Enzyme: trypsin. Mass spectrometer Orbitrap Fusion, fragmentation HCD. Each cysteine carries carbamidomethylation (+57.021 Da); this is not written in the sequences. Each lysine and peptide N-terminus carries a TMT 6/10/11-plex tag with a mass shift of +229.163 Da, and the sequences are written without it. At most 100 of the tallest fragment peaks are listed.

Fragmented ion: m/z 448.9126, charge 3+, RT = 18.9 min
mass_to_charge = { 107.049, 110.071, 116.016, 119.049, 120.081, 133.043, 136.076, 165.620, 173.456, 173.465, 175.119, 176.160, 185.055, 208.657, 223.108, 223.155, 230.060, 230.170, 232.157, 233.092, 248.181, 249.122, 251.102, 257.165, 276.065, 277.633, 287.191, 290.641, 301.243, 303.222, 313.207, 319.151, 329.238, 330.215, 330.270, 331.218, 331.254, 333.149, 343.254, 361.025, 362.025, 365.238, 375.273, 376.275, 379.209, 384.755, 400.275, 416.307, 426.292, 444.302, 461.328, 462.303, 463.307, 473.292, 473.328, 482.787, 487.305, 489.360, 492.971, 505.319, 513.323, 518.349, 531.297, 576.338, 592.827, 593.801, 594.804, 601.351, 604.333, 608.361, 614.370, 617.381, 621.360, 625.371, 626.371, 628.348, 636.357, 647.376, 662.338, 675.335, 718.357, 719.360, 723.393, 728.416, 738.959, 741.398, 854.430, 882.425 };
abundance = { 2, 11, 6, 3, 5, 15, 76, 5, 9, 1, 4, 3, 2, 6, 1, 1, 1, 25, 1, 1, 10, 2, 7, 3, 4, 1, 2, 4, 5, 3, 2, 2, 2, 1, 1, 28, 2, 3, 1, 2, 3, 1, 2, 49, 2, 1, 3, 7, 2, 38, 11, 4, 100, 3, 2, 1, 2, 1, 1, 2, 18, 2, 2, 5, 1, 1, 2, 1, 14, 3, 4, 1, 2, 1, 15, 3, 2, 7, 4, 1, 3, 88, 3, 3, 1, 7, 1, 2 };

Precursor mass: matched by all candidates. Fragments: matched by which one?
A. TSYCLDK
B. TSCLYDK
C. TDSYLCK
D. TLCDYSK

D, which is TLCDYSK. Match counts for b and y ions: 3 for A, 3 for B, 2 for C and 10 for D.

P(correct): 99%
Identified fragments: 463.31 is y2 | 719.36 is b4 | 136.08 is imm(Y) | 376.28 is y1 | 444.30 is b2 | 331.22 is b1 | 230.17 is cleaved tag | 133.04 is imm(C(cam)) | 626.37 is y3 | 604.33 is b3 | 741.40 is y4 | 251.10 is internal YS | 416.31 is a2 | 576.34 is a3 | 276.07 is internal CD | 608.36 is y3-H2O | 303.22 is a1 | 723.39 is y4-H2O | 426.29 is b2-H2O | 882.43 is b5 | 223.11 is internal YS-CO | 854.43 is a5 | 223.16 is y2-H2O++ | 232.16 is y2++ | 233.09 is internal YS-H2O